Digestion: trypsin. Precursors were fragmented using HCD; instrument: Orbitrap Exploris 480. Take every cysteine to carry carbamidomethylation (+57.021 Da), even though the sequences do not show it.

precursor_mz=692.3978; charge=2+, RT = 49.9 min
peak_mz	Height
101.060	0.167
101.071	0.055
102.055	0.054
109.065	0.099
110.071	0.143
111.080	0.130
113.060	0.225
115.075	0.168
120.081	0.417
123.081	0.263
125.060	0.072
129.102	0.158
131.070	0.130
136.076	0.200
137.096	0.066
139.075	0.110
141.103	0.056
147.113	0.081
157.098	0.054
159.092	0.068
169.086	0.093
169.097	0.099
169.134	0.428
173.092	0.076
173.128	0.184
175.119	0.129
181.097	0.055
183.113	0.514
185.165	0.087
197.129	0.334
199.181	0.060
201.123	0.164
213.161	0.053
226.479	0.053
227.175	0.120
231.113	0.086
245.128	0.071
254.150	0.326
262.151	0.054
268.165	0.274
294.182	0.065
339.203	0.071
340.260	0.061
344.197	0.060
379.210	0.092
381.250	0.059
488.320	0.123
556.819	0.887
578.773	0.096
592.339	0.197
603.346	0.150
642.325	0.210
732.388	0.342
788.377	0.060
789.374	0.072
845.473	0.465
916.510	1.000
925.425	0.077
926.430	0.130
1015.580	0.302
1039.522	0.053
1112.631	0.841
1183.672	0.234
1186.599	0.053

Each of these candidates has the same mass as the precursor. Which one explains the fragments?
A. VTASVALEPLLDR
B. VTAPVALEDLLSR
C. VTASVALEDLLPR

B, VTAPVALEDLLSR.

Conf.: 99%
Peak assignments: immonium E (102.055), internal AP-CO (141.103), internal AP (169.097), internal PV-CO (169.134), internal TA (173.092), a2 (173.128), y1 (175.119), b2-H2O (183.113), internal PV (197.129), internal LL-CO (199.181), b2 (201.123), internal LL (227.175), b3-H2O (254.150), y2 (262.151), internal APV (268.165), internal APVA (339.203), internal PVAL (381.250), y4 (488.320), y10^2+ (556.819), y11^2+ (592.339), y5 (603.346), y6 (732.388), y7 (845.473), y8 (916.510), y9 (1015.580), y10 (1112.631), y11 (1183.672)